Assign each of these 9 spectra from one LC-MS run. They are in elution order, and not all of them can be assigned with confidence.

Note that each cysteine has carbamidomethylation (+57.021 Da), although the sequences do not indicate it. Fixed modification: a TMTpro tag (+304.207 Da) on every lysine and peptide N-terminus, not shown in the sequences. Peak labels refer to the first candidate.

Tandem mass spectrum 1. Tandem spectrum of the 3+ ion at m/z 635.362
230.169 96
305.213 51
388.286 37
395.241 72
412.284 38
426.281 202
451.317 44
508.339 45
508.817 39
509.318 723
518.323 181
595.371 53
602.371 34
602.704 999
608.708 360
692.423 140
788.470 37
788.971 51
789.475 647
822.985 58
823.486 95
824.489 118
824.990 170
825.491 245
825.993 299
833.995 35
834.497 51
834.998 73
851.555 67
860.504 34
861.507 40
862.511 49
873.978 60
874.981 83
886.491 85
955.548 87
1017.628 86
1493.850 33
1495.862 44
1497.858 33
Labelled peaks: 451.32 y(1) +K | 508.34 y(2) +G | 595.37 y(3) +S | 692.42 y(4) +P | 789.48 y(5) +P | 395.24 y(5)(2+) | 851.56 b(3) +GGK | 426.28 b(3)(2+) | 955.55 y(7)-98 | 1017.63 b(5)-98 | 509.32 b(5)-98(2+) | 602.70 prec-98(3+) | 305.21 intact tag
Ranking: {"GGKPS[Phospho]PPSGK": "firm"}
Modifications: phosphorylation on S5 | Explained intensity: 56% | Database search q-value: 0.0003

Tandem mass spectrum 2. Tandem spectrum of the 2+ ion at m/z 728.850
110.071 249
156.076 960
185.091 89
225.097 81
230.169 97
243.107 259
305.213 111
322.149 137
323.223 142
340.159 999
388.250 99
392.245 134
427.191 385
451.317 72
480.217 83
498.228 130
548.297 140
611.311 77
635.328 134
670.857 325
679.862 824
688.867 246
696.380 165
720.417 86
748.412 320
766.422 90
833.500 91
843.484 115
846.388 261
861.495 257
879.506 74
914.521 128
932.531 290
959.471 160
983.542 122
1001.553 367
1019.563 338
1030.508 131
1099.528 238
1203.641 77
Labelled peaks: 156.08 y(1) +H | 243.11 y(2) +S | 340.16 y(3) +P | 427.19 y(4) +S | 498.23 y(5) +A | 611.31 y(6) +L | 392.25 b(1) +S | 846.39 b(5) | 959.47 b(6) +L | 1030.51 b(7) +A | 225.10 y(2)-18 | 322.15 y(3)-18 | 480.22 y(5)-18 | 548.30 b(3)-98 | 635.33 b(4)-98 | 748.41 b(5)-98 | 861.50 b(6)-98 | 932.53 b(7)-98 | 1019.56 b(8)-98 | 1099.53 b(8)-18 | 1203.64 b(10)-98 | 679.86 prec-98(2+) | 185.09 int SP | 110.07 immonium H | 305.21 intact tag
Ranking: {"SSS[Phospho]SLLASPSH": "tentative", "SS[Phospho]SSLLASPSH": "speculative", "SSSS[Phospho]LLASPSH": "speculative"}
The peaks do not settle the modification site.

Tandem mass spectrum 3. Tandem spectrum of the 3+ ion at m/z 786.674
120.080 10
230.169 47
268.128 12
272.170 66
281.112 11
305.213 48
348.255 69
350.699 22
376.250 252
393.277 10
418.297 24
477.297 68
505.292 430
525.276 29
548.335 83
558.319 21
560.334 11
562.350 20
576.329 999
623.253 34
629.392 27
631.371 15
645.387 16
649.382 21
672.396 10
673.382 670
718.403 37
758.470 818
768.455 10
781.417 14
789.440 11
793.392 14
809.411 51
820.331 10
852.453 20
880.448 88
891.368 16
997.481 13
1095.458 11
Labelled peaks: 272.17 y(2) +PR | 623.25 y(5) +PSS[Phospho] | 418.30 b(1) +L | 562.35 b(3) +SG | 649.38 b(4) +S | 809.41 b(5) +C | 880.45 b(6) +A | 525.28 y(5)-98 | 820.33 y(7)-98 | 891.37 y(8)-98 | 1095.46 y(10)-98 | 631.37 b(4)-18 | 781.42 a(5) | 852.45 a(6) | 120.08 immonium F | 305.21 intact tag
Ranking: {"LSGSCAPSTGFAS[Phospho]QPSS[Phospho]PR": "fair", "LSGSCAPSTGFAS[Phospho]QPS[Phospho]SPR": "speculative"}
The peaks do not settle the modification site.

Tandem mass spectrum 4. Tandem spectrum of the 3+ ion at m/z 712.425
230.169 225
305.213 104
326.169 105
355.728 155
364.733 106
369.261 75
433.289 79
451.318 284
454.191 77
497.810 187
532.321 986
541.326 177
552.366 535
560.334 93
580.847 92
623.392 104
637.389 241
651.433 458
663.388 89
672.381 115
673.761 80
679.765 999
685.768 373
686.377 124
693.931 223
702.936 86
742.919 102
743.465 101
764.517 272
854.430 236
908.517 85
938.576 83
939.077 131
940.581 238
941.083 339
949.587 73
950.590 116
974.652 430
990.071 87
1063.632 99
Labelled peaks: 451.32 y(1) +K | 552.37 y(2) +T | 651.43 y(3) +V | 764.52 y(4) +L | 974.65 y(6) +PL | 369.26 b(1)(2+) +K | 433.29 b(2)(2+) +Q | 497.81 b(3)(2+) +E | 686.38 b(6)(2+) +S[Phospho]PL | 742.92 b(7)(2+) +L | 1063.63 b(4)-98 | 532.32 b(4)-98(2+) | 580.85 b(5)-98(2+) | 637.39 b(6)-98(2+) | 693.93 b(7)-98(2+) | 743.47 b(8)-98(2+) | 679.77 prec-98(3+) | 305.21 intact tag
Ranking: {"KQES[Phospho]PLLVTK": "firm"}
Modifications: phosphorylation on S4 | Explained intensity: 63% | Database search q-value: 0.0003

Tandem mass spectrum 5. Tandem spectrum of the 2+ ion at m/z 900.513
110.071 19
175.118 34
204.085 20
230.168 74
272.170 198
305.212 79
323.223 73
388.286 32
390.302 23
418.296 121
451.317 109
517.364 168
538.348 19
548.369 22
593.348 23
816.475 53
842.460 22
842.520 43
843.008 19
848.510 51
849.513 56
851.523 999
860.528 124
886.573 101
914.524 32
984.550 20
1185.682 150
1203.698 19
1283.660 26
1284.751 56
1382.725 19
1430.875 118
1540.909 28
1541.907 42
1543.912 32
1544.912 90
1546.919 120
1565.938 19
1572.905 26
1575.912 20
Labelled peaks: 175.12 y(1) +R | 272.17 y(2) +P | 984.55 y(5) +KLS[Phospho] | 1283.66 y(8) +PSD | 1382.73 y(9) +V | 418.30 b(1) +L | 517.36 b(2) +V | 816.48 b(5) +PSD | 886.57 y(5)-98 | 1185.68 y(8)-98 | 593.35 y(8)-98(2+) | 1284.75 y(9)-98 | 1430.88 b(8)-98 | 390.30 a(1) | 851.52 prec-98(2+) | 305.21 intact tag
Ranking: {"LVPSDKLS[Phospho]PR": "firm"}
Modifications: phosphorylation on S8 | Explained intensity: 66% | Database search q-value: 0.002

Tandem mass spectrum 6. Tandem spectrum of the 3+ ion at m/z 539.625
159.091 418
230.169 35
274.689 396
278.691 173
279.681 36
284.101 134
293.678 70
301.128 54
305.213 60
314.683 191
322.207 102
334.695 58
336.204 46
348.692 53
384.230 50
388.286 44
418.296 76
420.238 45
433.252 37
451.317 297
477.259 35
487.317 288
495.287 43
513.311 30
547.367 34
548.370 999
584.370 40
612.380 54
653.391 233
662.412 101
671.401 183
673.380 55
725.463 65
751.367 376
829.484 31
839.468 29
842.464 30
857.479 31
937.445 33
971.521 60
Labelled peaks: 451.32 y(1) +K | 548.37 y(2) +P | 274.69 y(2)(2+) | 662.41 y(3) +N | 418.30 b(1) +L | 487.32 b(2)-98 | 584.37 b(3)-98 | 671.40 b(4)-98 | 751.37 b(4)-18 | 857.48 b(5)-98 | 937.45 b(5)-18 | 971.52 b(6)-98 | 301.13 int WN | 159.09 immonium W | 305.21 intact tag
Ranking: {"LS[Phospho]PSWNPK": "firm"}
Modifications: phosphorylation on S2 | Explained intensity: 67% | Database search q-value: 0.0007

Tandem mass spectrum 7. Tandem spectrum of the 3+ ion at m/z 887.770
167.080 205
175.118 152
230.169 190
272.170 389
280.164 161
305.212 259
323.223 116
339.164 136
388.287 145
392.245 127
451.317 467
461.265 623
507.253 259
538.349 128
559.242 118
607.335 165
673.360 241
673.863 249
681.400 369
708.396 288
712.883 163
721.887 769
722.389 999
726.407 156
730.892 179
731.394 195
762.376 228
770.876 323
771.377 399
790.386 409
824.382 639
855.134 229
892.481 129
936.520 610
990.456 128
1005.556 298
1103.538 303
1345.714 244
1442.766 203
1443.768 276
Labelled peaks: 175.12 y(1) +R | 272.17 y(2) +P | 681.40 y(6) | 936.52 y(9) +PGT | 770.88 y(15)(2+) | 392.25 b(1) +S | 559.24 b(2) +S[Phospho] | 824.38 b(5) +PPA | 1345.71 y(14)-98 | 673.36 y(14)-98(2+) | 1442.77 y(15)-98 | 721.89 y(15)-98(2+) | 461.27 b(2)-98 | 726.41 b(5)-98 | 990.46 b(7)-18 | 339.16 int PPGS | 305.21 intact tag | 673.86 y(14)-98(2+) isotope | 722.39 y(15)-98(2+) isotope | 771.38 y(15)(2+) isotope | 1443.77 y(15)-98 isotope
Ranking: {"SS[Phospho]PPAPSLPPGSVS[Phospho]PGTPQALPR": "good"}
Modifications: phosphorylation on S2 and phosphorylation on S14 | Explained intensity: 63% | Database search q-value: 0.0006

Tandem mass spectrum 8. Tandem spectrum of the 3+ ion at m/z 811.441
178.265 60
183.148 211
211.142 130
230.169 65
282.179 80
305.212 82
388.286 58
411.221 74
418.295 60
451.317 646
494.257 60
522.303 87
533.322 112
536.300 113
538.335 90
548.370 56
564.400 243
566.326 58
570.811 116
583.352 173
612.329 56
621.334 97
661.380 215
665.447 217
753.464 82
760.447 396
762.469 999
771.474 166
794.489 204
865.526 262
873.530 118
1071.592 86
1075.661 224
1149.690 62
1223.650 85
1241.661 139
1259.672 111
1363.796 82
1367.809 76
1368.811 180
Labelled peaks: 451.32 y(1) +K | 564.40 y(2) +I | 665.45 y(3) +T | 794.49 y(4) +E | 865.53 y(5) +A | 1075.66 y(7) +PI | 538.34 y(7)(2+) | 418.30 b(1) +I | 533.32 b(2) +D | 661.38 b(4) +GA | 760.45 b(5) +V | 873.53 b(6) +I | 1071.59 b(8)-98 | 1259.67 b(10)-98 | 183.15 int PI-28 | 211.14 int PI | 282.18 int PIA | 411.22 int PIAE | 305.21 intact tag
Ranking: {"IDGAVIS[Phospho]ESTPIAETIK": "good"}
Modifications: phosphorylation on S7 | Explained intensity: 55% | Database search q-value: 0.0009

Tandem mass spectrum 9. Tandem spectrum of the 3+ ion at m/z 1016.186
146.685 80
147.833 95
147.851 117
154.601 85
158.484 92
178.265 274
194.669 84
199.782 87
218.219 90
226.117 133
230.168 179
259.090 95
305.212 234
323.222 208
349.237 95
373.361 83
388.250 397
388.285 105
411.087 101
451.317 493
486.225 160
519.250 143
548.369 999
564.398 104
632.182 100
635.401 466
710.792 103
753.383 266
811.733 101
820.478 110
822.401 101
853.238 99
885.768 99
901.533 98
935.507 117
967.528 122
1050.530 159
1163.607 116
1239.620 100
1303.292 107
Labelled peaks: 451.32 y(1) +K | 548.37 y(2) +P | 635.40 y(3) +S | 820.48 y(5) +GQ | 935.51 y(6) +D | 1050.53 y(7) +D | 1163.61 y(8) +L | 486.23 b(1) +T[Phospho] | 753.38 b(4) +PGL | 1239.62 b(9) | 822.40 b(5)-18 | 305.21 intact tag
Ranking: {"T[Phospho]PGLSQSLALSSDEILDDGQSPK": "good"}
Modifications: phosphorylation on T1 | Explained intensity: 49% | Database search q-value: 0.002

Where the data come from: The digesting enzyme was trypsin. Acquired with HCD fragmentation.